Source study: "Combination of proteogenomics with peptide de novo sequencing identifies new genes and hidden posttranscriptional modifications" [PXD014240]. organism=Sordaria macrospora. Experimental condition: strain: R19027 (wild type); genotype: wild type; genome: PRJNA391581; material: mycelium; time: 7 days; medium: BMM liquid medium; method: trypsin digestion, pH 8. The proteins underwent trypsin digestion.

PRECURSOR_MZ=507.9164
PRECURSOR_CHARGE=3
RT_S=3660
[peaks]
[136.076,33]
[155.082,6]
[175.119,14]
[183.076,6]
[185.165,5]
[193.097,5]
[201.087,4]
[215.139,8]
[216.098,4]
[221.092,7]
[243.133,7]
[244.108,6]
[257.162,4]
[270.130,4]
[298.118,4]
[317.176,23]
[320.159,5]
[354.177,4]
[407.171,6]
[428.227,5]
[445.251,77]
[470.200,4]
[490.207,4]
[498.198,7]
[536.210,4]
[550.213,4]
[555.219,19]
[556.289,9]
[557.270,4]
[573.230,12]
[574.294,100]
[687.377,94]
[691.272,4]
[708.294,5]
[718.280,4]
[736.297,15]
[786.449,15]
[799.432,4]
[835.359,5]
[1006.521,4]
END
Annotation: y5 574.294 | y6 687.377 | y4 445.251 | Imm-Y 136.076 | b5-H2O 555.219 | y7 786.449 | b6 736.297 | y1 175.119 | b5 573.230 | y5-H2O 556.289 | internal LE-CO 215.139 | b4-H2O 498.198 | internal GY 221.092 | internal LE 243.133 | internal WGY 407.171 | b2-H2O 183.076 | internal WG 244.108 | internal GY-CO 193.097 | b7 835.359 | y4-NH3 428.227 | internal GYV 320.159 | a6 708.294 | internal EWGY 536.210 | y2-NH3 257.162 | b2 201.087 | b6-H2O 718.280 | y5-NH3 557.270 | y9 1006.521
Interpretation: EAEWGYVLEGNVR
Est. probability: 99%
Other contenders: none in contention
Molecular formula: C68H100N18O22
Monoisotopic mass: 1520.7260 Da
Precursor error: +0.9 ppm
Share of listed intensity explained: 87%
Organism: Sordaria macrospora
Stretches of unproven order: E1-A2, E3-W4, G10-V12